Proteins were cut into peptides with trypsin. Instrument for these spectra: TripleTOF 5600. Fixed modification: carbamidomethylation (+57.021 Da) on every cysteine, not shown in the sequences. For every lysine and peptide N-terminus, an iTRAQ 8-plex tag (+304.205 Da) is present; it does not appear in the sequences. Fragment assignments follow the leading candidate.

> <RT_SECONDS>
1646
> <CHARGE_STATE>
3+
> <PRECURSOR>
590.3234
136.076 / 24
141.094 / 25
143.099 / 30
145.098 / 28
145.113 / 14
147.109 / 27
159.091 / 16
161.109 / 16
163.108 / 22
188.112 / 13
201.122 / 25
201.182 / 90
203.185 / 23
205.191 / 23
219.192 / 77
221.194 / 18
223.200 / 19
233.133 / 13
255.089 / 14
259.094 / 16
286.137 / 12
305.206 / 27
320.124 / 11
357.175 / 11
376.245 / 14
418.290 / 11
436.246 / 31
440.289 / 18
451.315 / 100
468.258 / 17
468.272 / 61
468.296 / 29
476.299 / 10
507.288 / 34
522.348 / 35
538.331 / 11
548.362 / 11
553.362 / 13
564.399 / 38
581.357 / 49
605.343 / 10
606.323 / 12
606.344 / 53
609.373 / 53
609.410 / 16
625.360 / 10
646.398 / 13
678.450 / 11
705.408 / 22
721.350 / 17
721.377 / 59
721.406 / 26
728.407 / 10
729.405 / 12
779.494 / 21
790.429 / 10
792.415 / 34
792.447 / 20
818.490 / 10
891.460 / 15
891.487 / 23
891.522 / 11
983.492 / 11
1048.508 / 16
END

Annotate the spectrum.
{"y1 +K": 451.315, "y2 +A": 522.348, "y3 +S": 609.373, "b1 +Y": 468.272, "b2 +L": 581.357, "a2": 553.362, "imm(Y)": 136.076}

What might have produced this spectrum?
YLM[+15.9949]FGDISAK
Conf.: 99%
Lower-ranked matches: -

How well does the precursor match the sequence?
Against the calculated m/z of 590.3303, the error is -11.7 ppm.